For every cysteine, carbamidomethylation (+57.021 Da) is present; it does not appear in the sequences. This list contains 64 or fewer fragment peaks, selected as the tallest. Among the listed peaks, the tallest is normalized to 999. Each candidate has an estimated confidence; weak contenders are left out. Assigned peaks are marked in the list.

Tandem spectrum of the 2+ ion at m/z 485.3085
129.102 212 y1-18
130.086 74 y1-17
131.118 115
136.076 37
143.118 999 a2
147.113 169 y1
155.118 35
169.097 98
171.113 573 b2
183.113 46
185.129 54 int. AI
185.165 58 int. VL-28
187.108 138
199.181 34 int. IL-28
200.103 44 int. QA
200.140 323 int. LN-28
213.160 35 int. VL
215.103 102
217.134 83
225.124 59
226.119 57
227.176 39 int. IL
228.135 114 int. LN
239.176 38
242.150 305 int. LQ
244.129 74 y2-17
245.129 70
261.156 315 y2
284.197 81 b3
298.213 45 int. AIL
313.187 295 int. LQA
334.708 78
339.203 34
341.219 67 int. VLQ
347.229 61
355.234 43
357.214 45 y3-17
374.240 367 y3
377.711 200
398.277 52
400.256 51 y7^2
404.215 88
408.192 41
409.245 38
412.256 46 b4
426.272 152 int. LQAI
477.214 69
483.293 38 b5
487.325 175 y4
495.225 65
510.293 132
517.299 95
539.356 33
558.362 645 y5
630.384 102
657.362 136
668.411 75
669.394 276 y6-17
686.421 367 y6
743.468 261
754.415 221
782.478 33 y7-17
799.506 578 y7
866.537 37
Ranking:
- AVLQAILNK, confident
Modified residues: none | Molecular formula: C44H80N12O12 | Monoisotopic mass: 968.6019 Da | Cleavages seen: 7 of 8 | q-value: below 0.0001 | Organism: Sulfurospirillum multivorans
Further peaks fit a co-eluting peptide: VDPFYSIK (2+, m/z 484.76): b2 215.103, y3 347.229, y4 510.293, y5 657.362, y6 754.415

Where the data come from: Species in the dataset: Sulfurospirillum multivorans and Sulfurospirillum cavolei NBRC 109482. Recorded for this sample: material: cells; extract: crude extract, short SDS gel cleanup. The digest was prepared with trypsin. The peptide ions were fragmented by HCD; the mass spectrometer was Orbitrap Fusion.